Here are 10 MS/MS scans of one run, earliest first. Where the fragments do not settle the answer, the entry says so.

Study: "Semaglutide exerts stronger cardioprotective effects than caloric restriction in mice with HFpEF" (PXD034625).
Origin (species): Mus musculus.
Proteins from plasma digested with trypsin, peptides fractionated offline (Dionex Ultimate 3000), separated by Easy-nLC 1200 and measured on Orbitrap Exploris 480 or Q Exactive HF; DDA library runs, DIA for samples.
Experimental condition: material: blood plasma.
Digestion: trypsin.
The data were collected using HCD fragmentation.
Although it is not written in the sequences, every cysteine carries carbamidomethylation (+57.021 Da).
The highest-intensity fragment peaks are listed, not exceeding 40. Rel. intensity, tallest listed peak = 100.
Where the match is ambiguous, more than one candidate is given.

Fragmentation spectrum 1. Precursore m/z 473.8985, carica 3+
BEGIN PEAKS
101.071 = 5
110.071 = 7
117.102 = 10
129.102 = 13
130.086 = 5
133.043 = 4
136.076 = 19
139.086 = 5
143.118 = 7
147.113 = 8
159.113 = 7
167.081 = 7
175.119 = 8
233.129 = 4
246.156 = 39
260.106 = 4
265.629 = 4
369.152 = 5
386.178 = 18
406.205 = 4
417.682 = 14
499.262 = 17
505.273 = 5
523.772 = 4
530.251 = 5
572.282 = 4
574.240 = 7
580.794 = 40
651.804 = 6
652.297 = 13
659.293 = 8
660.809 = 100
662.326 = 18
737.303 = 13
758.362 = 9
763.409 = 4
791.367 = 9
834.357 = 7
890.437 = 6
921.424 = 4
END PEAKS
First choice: VCNRVEYLNN[Ammonia-loss]R [0.35]; alternatively VCNRVEYLN[Ammonia-loss]NR [0.35]
Same sequence; the site is what is uncertain.
Peak assignments, assuming the first: 660.809 y10(2+), 580.794 y9(2+), 136.076 Imm-Y, 386.178 y3, 662.326 y5, 499.262 y4, 652.297 y10-NH3(2+), 791.367 y6, 758.362 b6, 175.119 y1, 890.437 y7, 651.804 y10-H2O(2+), 369.152 y3-NH3, 530.251 b4, 921.424 b7, 133.043 Imm-C(cam), 572.282 y9-NH3(2+), 260.106 b2, 265.629 b4(2+), 523.772 y8(2+)

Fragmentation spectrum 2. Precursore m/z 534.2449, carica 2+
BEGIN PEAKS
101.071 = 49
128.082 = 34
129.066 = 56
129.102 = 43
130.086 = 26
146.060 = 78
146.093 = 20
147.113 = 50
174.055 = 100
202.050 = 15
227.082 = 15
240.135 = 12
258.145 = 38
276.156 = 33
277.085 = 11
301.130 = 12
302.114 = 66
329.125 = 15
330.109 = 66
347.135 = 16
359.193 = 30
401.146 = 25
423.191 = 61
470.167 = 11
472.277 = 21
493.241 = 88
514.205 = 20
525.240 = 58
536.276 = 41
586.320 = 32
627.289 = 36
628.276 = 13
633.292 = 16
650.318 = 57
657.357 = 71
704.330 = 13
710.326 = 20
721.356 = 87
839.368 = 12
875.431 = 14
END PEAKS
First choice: QW[Dioxidation]ANLM[Oxidation]EK [0.90]
Chemical formula: C45H70N12O16S; Explained intensity: 64%; Protein's organism: Mus musculus; Order not shown by the fragments: Q1-W2
Peak assignments: 721.356 y6, 657.357 y6-CH4SO, 330.109 b2-NH3, 423.191 y3, 525.240 precursor-H2O(2+), 650.318 y5, 147.113 y1, 101.071 a1, 129.102 y1-H2O, 536.276 y4, 258.145 y2-H2O, 627.289 b5-H2O, 276.156 y2, 586.320 y5-CH4SO, 359.193 y3-CH4SO, 130.086 y1-NH3, 401.146 b3-NH3, 472.277 y4-CH4SO, 514.205 b4-H2O, 347.135 b2, 633.292 y5-NH3, 329.125 b2-H2O, 875.431 y7-CH4SO, 628.276 b5-NH3, 704.330 y6-NH3, 277.085 internal M[Oxidation]E

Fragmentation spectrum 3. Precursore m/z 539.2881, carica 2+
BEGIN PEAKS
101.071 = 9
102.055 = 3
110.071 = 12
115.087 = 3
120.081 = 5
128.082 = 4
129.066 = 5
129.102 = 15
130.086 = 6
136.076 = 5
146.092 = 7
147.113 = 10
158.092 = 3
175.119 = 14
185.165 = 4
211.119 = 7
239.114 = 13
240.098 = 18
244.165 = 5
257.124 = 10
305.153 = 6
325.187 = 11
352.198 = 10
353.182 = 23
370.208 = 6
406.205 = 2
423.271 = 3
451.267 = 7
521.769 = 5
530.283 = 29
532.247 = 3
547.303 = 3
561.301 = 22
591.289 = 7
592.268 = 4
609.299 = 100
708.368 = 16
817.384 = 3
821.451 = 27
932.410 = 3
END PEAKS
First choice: QQLVP[Oxidation]SYAR [0.70]
Peak assignments: 609.299 y5, 530.283 precursor-H2O(2+), 821.451 y7, 353.182 b3-NH3, 240.098 b2-NH3, 708.368 y6, 175.119 y1, 239.114 b2-H2O, 257.124 b2, 352.198 b3-H2O, 101.071 a1, 451.267 b4-H2O, 591.289 y5-H2O, 370.208 b3, 305.153 y5(2+), 136.076 Imm-Y, 592.268 y5-NH3, 158.092 y1-NH3

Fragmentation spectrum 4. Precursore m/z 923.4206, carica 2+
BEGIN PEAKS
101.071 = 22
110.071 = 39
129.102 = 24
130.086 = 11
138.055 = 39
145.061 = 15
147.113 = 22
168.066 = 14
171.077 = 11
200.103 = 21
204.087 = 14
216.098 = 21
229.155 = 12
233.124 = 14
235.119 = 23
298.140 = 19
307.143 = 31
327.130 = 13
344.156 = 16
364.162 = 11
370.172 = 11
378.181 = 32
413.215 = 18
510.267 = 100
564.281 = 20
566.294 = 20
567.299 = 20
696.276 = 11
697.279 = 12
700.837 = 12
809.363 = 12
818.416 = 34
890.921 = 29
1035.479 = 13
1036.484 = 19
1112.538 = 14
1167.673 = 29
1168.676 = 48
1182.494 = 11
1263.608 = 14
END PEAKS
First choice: ANLM[Oxidation]HN[Deamidated]LGGEEVSVACK [0.85]
Chemical formula: C75H124N22O28S2; Explained intensity: 22%; Protein's organism: Mus musculus; Order not shown by the fragments: A1-L7, G8-V12, S13-V14
Peak assignments: 110.071 Imm-H, 378.181 y3, 307.143 y2, 129.102 y1-H2O, 147.113 y1, 564.281 y5, 1035.479 y10, 130.086 y1-NH3

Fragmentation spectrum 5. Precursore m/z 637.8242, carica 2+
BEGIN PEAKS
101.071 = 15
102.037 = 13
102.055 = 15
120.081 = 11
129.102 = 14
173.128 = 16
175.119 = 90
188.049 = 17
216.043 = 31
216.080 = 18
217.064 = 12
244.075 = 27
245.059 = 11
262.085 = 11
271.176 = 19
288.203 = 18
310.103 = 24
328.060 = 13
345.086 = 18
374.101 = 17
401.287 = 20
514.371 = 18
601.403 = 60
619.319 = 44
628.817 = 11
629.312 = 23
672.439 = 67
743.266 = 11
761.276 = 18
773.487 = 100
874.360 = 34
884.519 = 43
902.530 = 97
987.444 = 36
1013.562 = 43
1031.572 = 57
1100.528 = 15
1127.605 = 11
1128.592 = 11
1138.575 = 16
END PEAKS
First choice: M[Oxidation]NE[Dehydrated]ETASLLLR [0.50]; alternatively M[Oxidation]NEE[Dehydrated]TASLLLR [0.40]
Same sequence; the site is what is uncertain.
Peak assignments, assuming the first: 773.487 y7, 902.530 y8, 175.119 y1, 672.439 y6, 601.403 y5, 1013.562 y9, 884.519 y8-H2O, 987.444 b9, 874.360 b8, 244.075 b2-H2O, 629.312 precursor-NH3(2+), 401.287 y3, 271.176 y2-NH3, 761.276 b7, 514.371 y4, 288.203 y2, 102.055 Imm-E, 1100.528 b10, 628.817 precursor-H2O(2+), 743.266 b7-H2O, 1127.605 y10, 262.085 b2, 245.059 b2-NH3

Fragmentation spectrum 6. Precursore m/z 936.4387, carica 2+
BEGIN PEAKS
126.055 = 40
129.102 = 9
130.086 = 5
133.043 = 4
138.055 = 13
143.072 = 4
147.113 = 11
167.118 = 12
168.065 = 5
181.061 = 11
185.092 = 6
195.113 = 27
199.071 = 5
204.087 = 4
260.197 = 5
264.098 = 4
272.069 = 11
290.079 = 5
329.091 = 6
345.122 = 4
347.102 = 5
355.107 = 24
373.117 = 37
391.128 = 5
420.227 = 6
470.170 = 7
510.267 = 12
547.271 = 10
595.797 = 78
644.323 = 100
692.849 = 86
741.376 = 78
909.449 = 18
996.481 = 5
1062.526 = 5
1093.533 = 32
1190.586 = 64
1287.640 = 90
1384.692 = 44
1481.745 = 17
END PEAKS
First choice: [Formyl]-CTTPPPPPSPTYQCLK [0.70]; alternatively CT[Formyl]TPPPPPSPTYQCLK [0.15]
Same sequence; the site is what is uncertain.
Protein's organism: Mus musculus
Peak assignments, assuming the first: 644.323 y11(2+), 1287.640 y11, 692.849 y12(2+), 595.797 y10(2+), 741.376 y13(2+), 1190.586 y10, 1384.692 y12, 373.117 b3-H2O, 1093.533 y9, 195.113 internal PP, 909.449 y7, 1481.745 y13, 167.118 internal PP-CO, 147.113 y1, 272.069 b2-H2O, 547.271 y9(2+), 129.102 y1-H2O, 470.170 b4-H2O, 185.092 internal PS, 420.227 y3, 996.481 y8, 260.197 y2, 290.079 b2, 130.086 y1-NH3, 391.128 b3, 133.043 Imm-C(cam)

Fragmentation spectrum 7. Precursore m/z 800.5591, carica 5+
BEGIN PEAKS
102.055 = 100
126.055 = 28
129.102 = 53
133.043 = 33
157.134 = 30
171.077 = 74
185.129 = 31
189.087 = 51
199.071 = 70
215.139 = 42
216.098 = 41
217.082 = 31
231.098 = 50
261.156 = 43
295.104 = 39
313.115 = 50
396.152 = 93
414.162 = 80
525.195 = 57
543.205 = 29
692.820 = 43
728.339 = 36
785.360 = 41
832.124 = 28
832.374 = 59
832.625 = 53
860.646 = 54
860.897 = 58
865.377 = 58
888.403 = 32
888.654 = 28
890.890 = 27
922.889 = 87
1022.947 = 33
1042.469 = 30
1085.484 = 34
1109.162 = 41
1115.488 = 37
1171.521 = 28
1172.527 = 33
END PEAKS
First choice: ESNTELAEDCEIKHLGQSLDCNANVYM[Oxidation]RPW[Dioxidation]ENK [0.35]
Peak assignments: 102.055 a1, 922.889 y14(2+), 414.162 b4-H2O, 199.071 b2-H2O, 865.377 y13(2+), 129.102 y1-H2O, 189.087 a2, 313.115 b3-H2O, 231.098 internal TE, 261.156 y2, 692.820 y10(2+), 216.098 internal NT, 785.360 y12(2+), 1109.162 y27(3+), 1115.488 y18(2+), 728.339 y11(2+), 1085.484 y26(3+), 1172.527 y8 isotope, 133.043 Imm-C(cam), 1022.947 y16(2+), 217.082 b2, 185.129 internal LA, 157.134 internal LA-CO, 1042.469 y25(3+), 543.205 b5-H2O, 1171.521 y8, 890.890 y14-CH4SO(2+)

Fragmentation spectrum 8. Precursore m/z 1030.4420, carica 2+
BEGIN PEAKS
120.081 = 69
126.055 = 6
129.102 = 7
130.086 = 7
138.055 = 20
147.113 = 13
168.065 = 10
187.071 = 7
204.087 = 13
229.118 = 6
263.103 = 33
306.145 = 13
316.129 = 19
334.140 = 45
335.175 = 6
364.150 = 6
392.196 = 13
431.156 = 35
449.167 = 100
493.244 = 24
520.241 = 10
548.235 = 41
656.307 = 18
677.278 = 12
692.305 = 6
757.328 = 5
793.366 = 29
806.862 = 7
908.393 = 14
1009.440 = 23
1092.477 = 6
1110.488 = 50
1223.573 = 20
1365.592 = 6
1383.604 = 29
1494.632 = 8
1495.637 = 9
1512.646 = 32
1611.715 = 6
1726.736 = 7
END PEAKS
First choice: [Formyl]-GTFDVECLTTDHYTGGMK [0.85]
Chemical formula: C87H130N22O32S2; Explained intensity: 92%; Protein's organism: Mus musculus; Order not shown by the fragments: G1-T2, G16-M17
Peak assignments: 449.167 b4, 120.081 Imm-F, 1110.488 y10, 334.140 b3, 548.235 b5, 431.156 b4-H2O, 263.103 internal FD, 1512.646 y13, 1383.604 y12, 793.366 y7, 493.244 y5, 1009.440 y9, 1223.573 y11, 316.129 b3-H2O, 656.307 y6, 908.393 y8, 306.145 a3, 147.113 y1, 392.196 y4, 677.278 b6, 520.241 a5, 1495.637 y13-H2O isotope, 1494.632 y13-H2O, 1726.736 y15, 129.102 y1-H2O, 187.071 b2, 130.086 y1-NH3, 1611.715 y14, 692.305 y12(2+), 335.175 y3, 229.118 internal VE, 1092.477 y10-H2O, 364.150 internal TFD, 1365.592 y12-H2O

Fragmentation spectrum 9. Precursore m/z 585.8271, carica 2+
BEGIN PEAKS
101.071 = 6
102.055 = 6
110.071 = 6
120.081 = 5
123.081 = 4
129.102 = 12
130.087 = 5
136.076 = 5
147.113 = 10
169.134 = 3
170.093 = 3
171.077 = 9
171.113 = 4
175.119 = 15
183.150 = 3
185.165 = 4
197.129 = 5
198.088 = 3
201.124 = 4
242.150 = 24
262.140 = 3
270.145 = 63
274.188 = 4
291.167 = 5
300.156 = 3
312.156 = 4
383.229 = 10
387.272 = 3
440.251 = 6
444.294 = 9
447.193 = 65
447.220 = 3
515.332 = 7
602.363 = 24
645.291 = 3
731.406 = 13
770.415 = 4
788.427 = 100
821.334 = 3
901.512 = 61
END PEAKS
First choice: [Formyl]-AAVLGESAGLVR [0.85]
Chemical formula: C50H87N15O17; Explained intensity: 69%; Protein's organism: Mus musculus; Order not shown by the fragments: A1-A2
Peak assignments: 788.427 y8, 270.145 b3, 901.512 y9, 602.363 y6, 242.150 a3, 175.119 y1, 731.406 y7, 383.229 b4, 444.294 y4, 171.077 b2, 515.332 y5, 102.055 Imm-E, 440.251 b5, 770.415 y8-H2O, 274.188 y2, 171.113 internal AV, 300.156 internal LGE, 387.272 y3

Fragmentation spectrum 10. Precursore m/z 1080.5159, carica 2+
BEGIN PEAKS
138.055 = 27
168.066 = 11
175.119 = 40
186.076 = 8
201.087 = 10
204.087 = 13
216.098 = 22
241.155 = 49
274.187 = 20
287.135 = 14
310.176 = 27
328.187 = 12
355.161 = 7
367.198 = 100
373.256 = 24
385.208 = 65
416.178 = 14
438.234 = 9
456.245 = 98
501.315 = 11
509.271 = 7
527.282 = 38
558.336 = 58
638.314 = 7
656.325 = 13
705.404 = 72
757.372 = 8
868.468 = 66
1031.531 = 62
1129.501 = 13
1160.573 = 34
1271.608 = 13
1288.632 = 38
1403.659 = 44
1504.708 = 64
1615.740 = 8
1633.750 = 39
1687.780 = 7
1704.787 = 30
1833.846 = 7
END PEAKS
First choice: [Formyl]-IVSGAAETDQEYYFGQVVR [0.90]
Chemical formula: C96H142N24O33; Explained intensity: 92%; Protein's organism: Mus musculus; Order not shown by the fragments: I1-V2
Peak assignments: 367.198 b4-H2O, 456.245 b5, 705.404 y6, 868.468 y7, 385.208 b4, 1504.708 y12, 1031.531 y8, 558.336 y5, 241.155 b2, 1403.659 y11, 175.119 y1, 1633.750 y13, 527.282 b6, 1288.632 y10, 1160.573 y9, 1704.787 y14, 310.176 b3-H2O, 373.256 y3, 216.098 internal SGA, 274.187 y2, 287.135 internal SGAA, 1271.608 y10-NH3, 1129.501 b11, 656.325 b7, 328.187 b3, 501.315 y4, 201.087 internal AE, 438.234 b5-H2O, 1615.740 y13-H2O, 757.372 b8, 638.314 b7-H2O, 509.271 b6-H2O